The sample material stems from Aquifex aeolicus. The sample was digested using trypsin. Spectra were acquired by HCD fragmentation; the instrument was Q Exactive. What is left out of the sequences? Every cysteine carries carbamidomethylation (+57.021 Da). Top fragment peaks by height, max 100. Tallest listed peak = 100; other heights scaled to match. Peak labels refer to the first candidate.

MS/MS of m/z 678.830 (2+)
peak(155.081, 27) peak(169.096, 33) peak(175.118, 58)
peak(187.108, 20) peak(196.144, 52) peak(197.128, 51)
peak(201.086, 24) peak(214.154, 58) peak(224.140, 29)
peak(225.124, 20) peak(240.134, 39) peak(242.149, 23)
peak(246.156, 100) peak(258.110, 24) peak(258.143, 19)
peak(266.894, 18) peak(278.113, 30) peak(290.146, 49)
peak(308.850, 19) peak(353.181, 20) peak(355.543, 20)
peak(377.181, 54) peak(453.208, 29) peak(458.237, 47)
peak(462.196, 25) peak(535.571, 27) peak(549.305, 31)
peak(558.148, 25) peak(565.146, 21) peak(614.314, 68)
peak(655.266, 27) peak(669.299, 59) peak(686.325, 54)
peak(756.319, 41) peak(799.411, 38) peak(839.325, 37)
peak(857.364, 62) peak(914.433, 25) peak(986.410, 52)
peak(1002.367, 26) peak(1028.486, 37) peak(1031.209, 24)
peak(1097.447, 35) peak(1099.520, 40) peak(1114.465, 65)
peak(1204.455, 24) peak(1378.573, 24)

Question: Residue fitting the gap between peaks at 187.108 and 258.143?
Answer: Gap 71.035: alanine (A), residue mass 71.037.

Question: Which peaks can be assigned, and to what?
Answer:
175.12	y1 +R
246.16	y2 +A
686.33	y6
799.41	y7 +I
914.43	y8 +D
1028.49	y9 +N
1099.52	y10 +A
187.11	b2 +VS
258.14	b3 +A
669.30	y6-17
169.10	b2-18
240.13	b3-18

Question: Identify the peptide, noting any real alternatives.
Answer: VSAANDINDPNAR (almost certain, 99%)

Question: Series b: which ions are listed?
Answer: b2 and b3.

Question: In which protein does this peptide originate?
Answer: Flagellin (flaA, O67803), residues 97 to 109.

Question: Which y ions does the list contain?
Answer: y1, y2, y6, y7, y8, y9 and y10.

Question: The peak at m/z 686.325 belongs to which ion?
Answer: The peak at m/z 686.325 comes from y6, that is, the last 6 residues (NDPNAR), charge 1+.